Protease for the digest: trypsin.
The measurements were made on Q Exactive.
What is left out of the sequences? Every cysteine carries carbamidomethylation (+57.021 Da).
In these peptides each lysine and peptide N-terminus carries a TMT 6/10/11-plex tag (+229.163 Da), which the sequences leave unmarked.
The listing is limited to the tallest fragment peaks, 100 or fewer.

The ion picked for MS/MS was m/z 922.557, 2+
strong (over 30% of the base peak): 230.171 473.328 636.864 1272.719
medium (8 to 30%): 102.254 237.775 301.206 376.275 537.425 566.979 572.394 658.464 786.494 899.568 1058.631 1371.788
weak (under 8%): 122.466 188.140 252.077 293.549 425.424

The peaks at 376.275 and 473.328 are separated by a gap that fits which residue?
The gap amounts to 97.053; the matching residue is proline (P) at residue mass 97.053.

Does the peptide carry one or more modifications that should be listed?
No reportable modification.

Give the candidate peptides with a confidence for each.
{"AKGEVDVDVPK": "near certain"}

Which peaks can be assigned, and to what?
y1 376.275, y2 473.328, y3 572.394, y5 786.494, b1 301.206, b2 658.464, b6 1058.631, b8 1272.719, b8 2+ 636.864, b9 1371.788, tag ion 230.171

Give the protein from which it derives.
Neuroblast differentiation-associated protein AHNAK (AHNAK, Q09666), residues 2400 to 2410.